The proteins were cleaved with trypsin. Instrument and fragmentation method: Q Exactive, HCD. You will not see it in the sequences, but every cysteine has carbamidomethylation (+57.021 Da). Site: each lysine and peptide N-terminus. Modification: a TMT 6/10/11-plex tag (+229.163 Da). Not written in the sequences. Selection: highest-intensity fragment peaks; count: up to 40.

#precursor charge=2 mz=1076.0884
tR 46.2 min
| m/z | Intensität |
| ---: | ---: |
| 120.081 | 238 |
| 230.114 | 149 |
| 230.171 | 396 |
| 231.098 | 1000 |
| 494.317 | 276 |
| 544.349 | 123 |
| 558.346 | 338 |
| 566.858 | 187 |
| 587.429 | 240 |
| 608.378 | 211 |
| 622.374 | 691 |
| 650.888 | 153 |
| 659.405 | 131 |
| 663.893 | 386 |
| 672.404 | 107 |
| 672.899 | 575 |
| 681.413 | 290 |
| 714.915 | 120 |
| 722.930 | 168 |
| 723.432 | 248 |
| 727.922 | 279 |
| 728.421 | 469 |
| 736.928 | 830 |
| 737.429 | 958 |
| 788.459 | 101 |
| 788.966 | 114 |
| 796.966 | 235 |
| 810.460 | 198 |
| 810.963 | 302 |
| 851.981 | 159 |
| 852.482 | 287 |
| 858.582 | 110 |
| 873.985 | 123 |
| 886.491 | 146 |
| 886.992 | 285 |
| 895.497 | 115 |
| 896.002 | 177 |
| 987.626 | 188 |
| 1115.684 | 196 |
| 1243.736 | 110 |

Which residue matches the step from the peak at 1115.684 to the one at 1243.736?
Difference 128.052, in line with glutamine (Q) (residue mass 128.059).

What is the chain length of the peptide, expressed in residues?
Length: 15 residues.

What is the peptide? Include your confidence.
KGLTEQQTQFTSLPD
Probability: 99%

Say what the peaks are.
231.098 -> y2, 587.429 -> b1, 858.582 -> b4, 987.626 -> b5, 1115.684 -> b6, 1243.736 -> b7, 622.374 -> b7^2+, 672.899 -> b8^2+, 736.928 -> b9^2+, 810.460 -> b10^2+, 663.893 -> b8-H2O^2+, 727.922 -> b9-H2O^2+, 728.421 -> b9-NH3^2+, 851.981 -> b11-H2O^2+, 895.497 -> b12-H2O^2+, 230.114 -> internal-QT, 120.081 -> Imm-F, 230.171 -> tag ion, 737.429 -> b9^2+ isotope, 810.963 -> b10^2+ isotope, 852.482 -> b11-H2O^2+ isotope, 896.002 -> b12-H2O^2+ isotope

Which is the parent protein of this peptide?
Nebulin (Neb, A0A571BF58), residues 239 to 253 (shared; other genes: 1).

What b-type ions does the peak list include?
b1, b4, b5, b6, b7, b8, b9 and b10.

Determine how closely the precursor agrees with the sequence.
Theoretical m/z = 1076.0885, thus error = -0.1 ppm.

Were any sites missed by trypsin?
Cleavage was missed after K1, for a total of 1.